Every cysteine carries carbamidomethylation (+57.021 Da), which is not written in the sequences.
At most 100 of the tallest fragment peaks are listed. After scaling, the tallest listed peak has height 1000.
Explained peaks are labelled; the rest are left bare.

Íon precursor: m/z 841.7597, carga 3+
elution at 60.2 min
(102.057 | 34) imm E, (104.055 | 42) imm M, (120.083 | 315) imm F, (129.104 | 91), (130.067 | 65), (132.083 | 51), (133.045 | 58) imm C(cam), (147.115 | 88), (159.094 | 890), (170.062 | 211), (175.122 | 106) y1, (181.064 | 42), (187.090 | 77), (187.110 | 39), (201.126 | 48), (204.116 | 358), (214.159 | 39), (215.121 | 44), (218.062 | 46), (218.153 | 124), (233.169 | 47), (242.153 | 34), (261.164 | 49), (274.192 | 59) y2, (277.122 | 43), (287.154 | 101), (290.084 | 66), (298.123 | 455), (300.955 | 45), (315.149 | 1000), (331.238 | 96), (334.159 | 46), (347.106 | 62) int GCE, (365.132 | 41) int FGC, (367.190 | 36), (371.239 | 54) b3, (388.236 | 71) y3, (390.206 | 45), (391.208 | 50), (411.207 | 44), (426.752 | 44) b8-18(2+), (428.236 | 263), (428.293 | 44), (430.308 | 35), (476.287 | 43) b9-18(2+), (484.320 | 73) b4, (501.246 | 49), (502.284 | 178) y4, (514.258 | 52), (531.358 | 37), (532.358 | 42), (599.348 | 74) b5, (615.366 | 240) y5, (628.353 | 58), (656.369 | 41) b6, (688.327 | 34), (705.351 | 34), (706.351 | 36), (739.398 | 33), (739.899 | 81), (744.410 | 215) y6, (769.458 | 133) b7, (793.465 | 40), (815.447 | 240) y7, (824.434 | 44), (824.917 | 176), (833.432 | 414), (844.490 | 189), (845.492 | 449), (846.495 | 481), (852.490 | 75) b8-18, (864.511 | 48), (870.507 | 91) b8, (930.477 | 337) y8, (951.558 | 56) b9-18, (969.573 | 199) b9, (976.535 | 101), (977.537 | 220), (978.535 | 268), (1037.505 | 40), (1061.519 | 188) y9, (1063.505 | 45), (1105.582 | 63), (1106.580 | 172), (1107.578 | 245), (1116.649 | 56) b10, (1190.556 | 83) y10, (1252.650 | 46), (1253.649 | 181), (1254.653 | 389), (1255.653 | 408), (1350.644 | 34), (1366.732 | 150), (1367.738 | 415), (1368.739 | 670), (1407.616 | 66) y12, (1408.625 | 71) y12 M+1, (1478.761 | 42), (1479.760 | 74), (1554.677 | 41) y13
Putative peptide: KEIIDGITVFGCEMDAELNNVR
Conf.: 99%
Theoretical neutral mass: 2522.2145 Da
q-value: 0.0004
Measured neutral mass: 2522.257 Da
Stretches of unproven order: K1-I3, G11-C12

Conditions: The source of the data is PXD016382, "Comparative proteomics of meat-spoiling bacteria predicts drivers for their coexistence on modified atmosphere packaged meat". Sample conditions: material: bacterial cells; medium: meat simulation medium; time: exponential growth phase. Digestion was done with trypsin. Acquisition: HCD on Q Exactive HF-X.